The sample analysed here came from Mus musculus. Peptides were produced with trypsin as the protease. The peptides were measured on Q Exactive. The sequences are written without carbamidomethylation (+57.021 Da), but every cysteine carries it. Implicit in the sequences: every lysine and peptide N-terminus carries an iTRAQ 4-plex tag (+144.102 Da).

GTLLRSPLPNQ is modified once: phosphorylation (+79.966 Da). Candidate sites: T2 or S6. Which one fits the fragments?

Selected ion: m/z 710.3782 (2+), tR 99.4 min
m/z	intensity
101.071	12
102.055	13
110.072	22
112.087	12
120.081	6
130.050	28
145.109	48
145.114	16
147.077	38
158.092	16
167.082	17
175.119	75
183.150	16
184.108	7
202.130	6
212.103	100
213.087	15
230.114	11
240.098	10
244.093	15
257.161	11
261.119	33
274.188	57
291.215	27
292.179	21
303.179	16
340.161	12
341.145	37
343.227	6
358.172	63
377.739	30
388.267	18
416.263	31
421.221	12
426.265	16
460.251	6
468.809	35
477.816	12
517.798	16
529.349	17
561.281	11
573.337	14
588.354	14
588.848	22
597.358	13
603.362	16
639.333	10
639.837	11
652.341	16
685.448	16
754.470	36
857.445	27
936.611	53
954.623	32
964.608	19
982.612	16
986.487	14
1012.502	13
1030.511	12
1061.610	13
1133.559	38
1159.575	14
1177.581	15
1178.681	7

Judged by b2+ at 303.179, b3+ at 416.263 and b4+ at 529.349, the fit is to S6 and not to T2. It sits on S6: GTLLRS[Phospho]PLPNQ.

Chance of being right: 99%
Matched peaks:
y1+	147.077
y2+	261.119
y3+	358.172
b1+	202.130
b2+	303.179
b3+	416.263
b4+	529.349
b5+	685.448
b5++	343.227
y1-NH3+	130.050
y2-NH3+	244.093
y3-H2O+	340.161
y3-NH3+	341.145
y8-H2O+	986.487
b6-H3PO4+	754.470
b6-H3PO4++	377.739
b7-H3PO4++	426.265
b8-H3PO4+	964.608
b10-H3PO4++	588.354
a3+	388.267
immonium Q	101.071
immonium R-NH3	112.087
cleaved tag	145.109